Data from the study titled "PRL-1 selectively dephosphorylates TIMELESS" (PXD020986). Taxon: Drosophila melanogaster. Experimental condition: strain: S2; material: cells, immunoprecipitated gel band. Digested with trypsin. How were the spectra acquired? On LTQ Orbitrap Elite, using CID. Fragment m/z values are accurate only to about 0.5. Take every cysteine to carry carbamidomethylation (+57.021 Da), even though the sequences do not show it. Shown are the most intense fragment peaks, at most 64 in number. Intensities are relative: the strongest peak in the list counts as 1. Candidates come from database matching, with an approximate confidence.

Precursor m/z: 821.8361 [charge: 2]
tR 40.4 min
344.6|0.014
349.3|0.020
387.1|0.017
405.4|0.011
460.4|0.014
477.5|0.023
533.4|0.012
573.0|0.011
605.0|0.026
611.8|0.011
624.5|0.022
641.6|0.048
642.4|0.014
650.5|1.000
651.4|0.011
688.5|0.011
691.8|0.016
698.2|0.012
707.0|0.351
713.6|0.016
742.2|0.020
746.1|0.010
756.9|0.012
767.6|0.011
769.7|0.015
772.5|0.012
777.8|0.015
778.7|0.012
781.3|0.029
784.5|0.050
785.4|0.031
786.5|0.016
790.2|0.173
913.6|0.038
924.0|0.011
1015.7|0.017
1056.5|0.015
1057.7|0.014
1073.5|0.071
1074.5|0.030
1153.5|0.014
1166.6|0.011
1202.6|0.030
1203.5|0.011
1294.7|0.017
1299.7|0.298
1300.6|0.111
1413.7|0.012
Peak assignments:
| m/z | ion |
|---|---|
| 349.3 | y3 +SDK |
| 477.5 | y4 +Q |
| 624.5 | y5 +F |
| 784.5 | y6 +C |
| 913.6 | y7 +E |
| 1073.5 | y8 +C |
| 1202.6 | y9 +E |
| 1299.7 | y10 +P |
| 650.5 | y10++ |
| 707.0 | y11++ +I |
| 1166.6 | b9 |
| 1294.7 | b10 +Q |
| 641.6 | y10-H2O++ |
| 785.4 | y6 isotope |
| 1074.5 | y8 isotope |
| 1203.5 | y9 isotope |
| 1300.6 | y10 isotope |
Best hit: TEIPECECFQSDK
Estimated probability: 99%
Modifications: only the fixed ones
Theoretical neutral mass: 1641.6651 Da
Error: -4.5 ppm
Matched intensity: 78%
Cleavages seen: 9 of 12
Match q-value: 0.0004
Protein match: Methylcytosine dioxygenase TET (Tet, M9NEY8)
Location: 1633-1645
Organism: Drosophila melanogaster
Neutral mass: 1641.658 Da
Residues the ladder does not order: T1-E2, S11-K13